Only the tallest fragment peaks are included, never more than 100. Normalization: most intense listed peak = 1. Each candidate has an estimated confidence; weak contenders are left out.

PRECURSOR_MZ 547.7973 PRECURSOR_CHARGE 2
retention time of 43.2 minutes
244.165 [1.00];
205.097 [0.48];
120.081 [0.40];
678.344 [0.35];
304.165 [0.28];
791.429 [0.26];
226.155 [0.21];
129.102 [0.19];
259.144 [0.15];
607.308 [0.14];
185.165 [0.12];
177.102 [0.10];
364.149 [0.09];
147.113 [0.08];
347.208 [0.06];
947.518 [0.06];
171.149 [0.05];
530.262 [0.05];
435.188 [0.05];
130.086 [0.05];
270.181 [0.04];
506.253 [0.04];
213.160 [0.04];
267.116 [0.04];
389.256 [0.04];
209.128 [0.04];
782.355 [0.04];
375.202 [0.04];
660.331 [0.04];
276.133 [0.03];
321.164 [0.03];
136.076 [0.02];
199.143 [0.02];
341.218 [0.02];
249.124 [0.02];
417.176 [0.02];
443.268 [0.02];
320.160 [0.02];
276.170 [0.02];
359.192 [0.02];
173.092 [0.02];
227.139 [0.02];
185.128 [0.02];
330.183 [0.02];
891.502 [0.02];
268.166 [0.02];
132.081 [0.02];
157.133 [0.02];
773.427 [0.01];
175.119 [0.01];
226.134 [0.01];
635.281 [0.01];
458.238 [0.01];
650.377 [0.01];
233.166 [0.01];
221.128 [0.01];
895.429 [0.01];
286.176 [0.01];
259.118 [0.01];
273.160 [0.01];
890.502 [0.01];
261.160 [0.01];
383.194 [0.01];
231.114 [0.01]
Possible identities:
1) FGVIATFDPK | 99%
Formula: C53H79N11O14
Backbone bonds with an ion: 8 of 9
Protein: Glutamine synthetase (GLUL, P15104)
Organism: Homo sapiens
Residues the ladder does not order: T6-F7
Fragment assignments:
m/z 120.081: immonium F
m/z 129.102: y1-H2O
m/z 130.086: y1-NH3
m/z 147.113: y1
m/z 157.133: internal IA-CO
m/z 173.092: internal AT
m/z 177.102: a2
m/z 185.128: internal IA
m/z 185.165: internal VI-CO
m/z 205.097: b2
m/z 213.160: internal VI
m/z 221.128: internal TF-CO
m/z 226.155: y2-H2O
m/z 227.139: y2-NH3
m/z 231.114: internal TF-H2O
m/z 244.165: y2
m/z 249.124: internal TF
m/z 268.166: internal IAT-H2O
m/z 270.181: internal GVI
m/z 276.170: a3
m/z 286.176: internal IAT
m/z 304.165: b3
m/z 320.160: internal ATF
m/z 341.218: internal GVIA
m/z 359.192: y3
m/z 364.149: internal TFD
m/z 435.188: internal ATFD
m/z 607.308: y5
m/z 660.331: y6-H2O
m/z 678.344: y6
m/z 791.429: y7
m/z 890.502: y8
m/z 947.518: y9

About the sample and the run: Sample organism: Homo sapiens. Ion dissociation was performed by HCD.